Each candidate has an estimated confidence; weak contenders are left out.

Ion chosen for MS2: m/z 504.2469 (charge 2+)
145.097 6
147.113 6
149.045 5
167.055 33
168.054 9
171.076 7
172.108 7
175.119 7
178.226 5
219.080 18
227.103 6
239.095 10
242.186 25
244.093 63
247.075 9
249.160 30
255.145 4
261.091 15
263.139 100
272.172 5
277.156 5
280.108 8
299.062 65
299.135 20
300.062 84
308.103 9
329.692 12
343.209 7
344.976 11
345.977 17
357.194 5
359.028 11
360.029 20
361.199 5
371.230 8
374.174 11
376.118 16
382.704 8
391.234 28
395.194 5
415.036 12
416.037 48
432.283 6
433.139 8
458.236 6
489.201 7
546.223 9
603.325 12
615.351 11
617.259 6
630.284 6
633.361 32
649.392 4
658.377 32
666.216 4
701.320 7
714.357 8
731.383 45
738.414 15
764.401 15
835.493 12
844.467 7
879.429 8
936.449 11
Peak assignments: 263.139 [y2 +PF], 391.234 [y3 +K], 633.361 [y5 +EL], 764.401 [y6 +M], 382.704 [y6 2+], 879.429 [y7 +D], 936.449 [y8 +G], 244.093 [b3 +AGD], 617.259 [b6 +MEL], 615.351 [y5-H2O], 371.230 [int(ELK)], 374.174 [int(MEL)], 376.118 [int(DME)], 433.139 [int(GDME)], 489.201 [int(DMEL)]
Top candidate: AGDMELKPF (prob. 99%)
Formula: C45H70N10O14S
Backbone bonds with an ion: 6 of 8
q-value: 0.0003
Protein's organism: Mus musculus
Order not fixed by the main ion series: E5-L6, P8-F9

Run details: organism=Mus musculus. Anti-FLAG M2 co-immunoprecipitation from nuclear extracts of Tbl1x-3xFlag trophoblast stem cells; on-bead trypsin/LysC digestion; nano RSLC coupled to Orbitrap Fusion Lumos or Q Exactive HF. Experimental condition: strain: TSGFP trophoblast stem cell line; material: trophoblast stem cells; genotype: Tbl1x-3xFlag overexpression; treatment: PD0325901; dose: 3 µM; extract: anti-FLAG co-immunoprecipitation of nuclear extract, on-bead digest; method: Orbitrap Fusion Lumos. Digestion was done with trypsin. The spectra were recorded with HCD fragmentation.